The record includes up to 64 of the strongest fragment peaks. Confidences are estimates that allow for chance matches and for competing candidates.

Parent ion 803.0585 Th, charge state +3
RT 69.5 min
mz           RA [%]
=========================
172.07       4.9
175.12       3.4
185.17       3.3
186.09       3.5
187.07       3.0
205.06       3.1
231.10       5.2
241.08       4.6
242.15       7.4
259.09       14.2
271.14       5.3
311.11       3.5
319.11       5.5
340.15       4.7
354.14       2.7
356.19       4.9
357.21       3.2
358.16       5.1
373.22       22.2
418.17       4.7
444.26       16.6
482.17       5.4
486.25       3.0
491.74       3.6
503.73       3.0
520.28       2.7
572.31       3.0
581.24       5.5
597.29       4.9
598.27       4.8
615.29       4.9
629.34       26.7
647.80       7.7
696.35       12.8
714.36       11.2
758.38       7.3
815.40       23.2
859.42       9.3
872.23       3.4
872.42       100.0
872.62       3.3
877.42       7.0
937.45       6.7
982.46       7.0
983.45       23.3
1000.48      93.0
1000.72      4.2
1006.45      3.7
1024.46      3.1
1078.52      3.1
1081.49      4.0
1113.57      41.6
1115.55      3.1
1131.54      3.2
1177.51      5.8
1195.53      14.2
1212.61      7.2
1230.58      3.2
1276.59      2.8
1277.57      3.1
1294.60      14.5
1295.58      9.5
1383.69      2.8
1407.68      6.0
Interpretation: EEVKEVYM[Oxidation]GNVIQGGEGQAPTR
Probability: 99%
PTMs: oxidation on M8; Chemical formula: C101H163N29O37S; Calculated monoisotopic mass: 2406.1485 Da; Cleavages seen: 19 of 21; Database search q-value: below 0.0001; Taxon: Rattus norvegicus; Observed mass: 2406.154 Da; Order not shown by the fragments: P20-T21
Labelled peaks:
m/z 172.07: internal GN
m/z 175.12: y1
m/z 186.09: internal QG
m/z 187.07: internal GE
m/z 205.06: internal M[Oxidation]G
m/z 231.10: a2
m/z 241.08: b2-H2O
m/z 242.15: internal IQ
m/z 259.09: b2
m/z 271.14: internal GNV
m/z 311.11: internal YM[Oxidation]
m/z 319.11: internal M[Oxidation]GN
m/z 340.15: b3-H2O
m/z 356.19: y3-NH3
m/z 357.21: internal EVK
m/z 358.16: b3
m/z 373.22: y3
m/z 418.17: internal M[Oxidation]GNV
m/z 444.26: y4
m/z 482.17: internal YM[Oxidation]GN
m/z 486.25: b4
m/z 491.74: y10-H2O++
m/z 503.73: b8-H2O++
m/z 520.28: internal KEVY
m/z 572.31: y5
m/z 597.29: b5-H2O
m/z 598.27: b10++
m/z 615.29: b5
m/z 629.34: y6
m/z 647.80: b11++
m/z 696.35: b6-H2O
m/z 714.36: b6
m/z 758.38: y7
m/z 815.40: y8
m/z 859.42: b7-H2O
m/z 872.42: y9
m/z 877.42: b7
m/z 982.46: b18++
m/z 983.45: y10-NH3
m/z 1000.48: y10
m/z 1006.45: b8-H2O
m/z 1024.46: b8
m/z 1081.49: b9
m/z 1113.57: y11
m/z 1131.54: b10-CH4SO
m/z 1177.51: b10-H2O
m/z 1195.53: b10
m/z 1212.61: y12
m/z 1276.59: b11-H2O
m/z 1277.57: b11-NH3
m/z 1294.60: b11
m/z 1383.69: y14
m/z 1407.68: b12

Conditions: The sample material stems from Rattus norvegicus. Recorded for this sample: strain: Sprague-Dawley; material: liver; treatment: none (standard diet alone); dose: 0 mg/kg body weight; medium: standard diet; time: 12 weeks. Digestion was done with trypsin. Spectra were recorded on Q Exactive using HCD fragmentation.